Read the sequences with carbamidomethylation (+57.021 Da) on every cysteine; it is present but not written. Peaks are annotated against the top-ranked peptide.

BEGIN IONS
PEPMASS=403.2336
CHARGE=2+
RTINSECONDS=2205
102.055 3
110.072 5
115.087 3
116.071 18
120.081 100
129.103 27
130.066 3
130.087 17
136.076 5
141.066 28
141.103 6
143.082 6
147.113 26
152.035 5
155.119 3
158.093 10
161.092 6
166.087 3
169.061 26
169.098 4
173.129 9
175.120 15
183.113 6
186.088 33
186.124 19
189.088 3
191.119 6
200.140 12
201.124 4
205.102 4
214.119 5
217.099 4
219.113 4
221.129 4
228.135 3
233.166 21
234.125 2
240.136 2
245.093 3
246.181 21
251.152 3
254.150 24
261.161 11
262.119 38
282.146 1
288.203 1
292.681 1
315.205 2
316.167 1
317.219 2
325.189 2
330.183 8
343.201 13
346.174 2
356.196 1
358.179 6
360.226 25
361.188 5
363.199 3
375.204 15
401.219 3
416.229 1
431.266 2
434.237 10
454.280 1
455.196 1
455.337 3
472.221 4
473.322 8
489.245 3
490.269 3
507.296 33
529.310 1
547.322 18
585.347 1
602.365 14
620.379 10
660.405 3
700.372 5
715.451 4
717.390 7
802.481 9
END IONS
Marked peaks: 147.113: y1+, 246.181: y2+, 360.226: y3+, 507.296: y4+, 254.150: y4++, 620.379: y5+, 186.088: b2+, 129.103: y1-H2O+, 130.087: y1-NH3+, 343.201: y3-NH3+, 490.269: y4-NH3+, 717.390: y6-NH3+, 169.061: b2-NH3+, 282.146: b3-NH3+, 158.093: a2+, 186.124: internal-NV-CO, 200.140: internal-NI-CO, 214.119: internal-NV, 228.135: internal-NI, 233.166: internal-IF-CO, 234.125: internal-FN-CO, 261.161: internal-IF, 262.119: internal-FN, 361.188: internal-FNV, 375.204: internal-NIF, 489.245: internal-NIFN, 120.081: imm(F)
Peptide: ANIFNVK
Reliability: very high, 99%
Mass error: +4.0 ppm
Protein match: Outer membrane protein beta-barrel domain-containing protein (HMPREF9195_00661, A0AA87TFW9)
Position in protein: 180-186
Precursor neutral mass: 804.453 Da
Residues the ladder does not order: A1-N2

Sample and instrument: Conditions of this sample: material: cell pellet. Peptides were generated by digestion with trypsin. Which instrument? Q Exactive.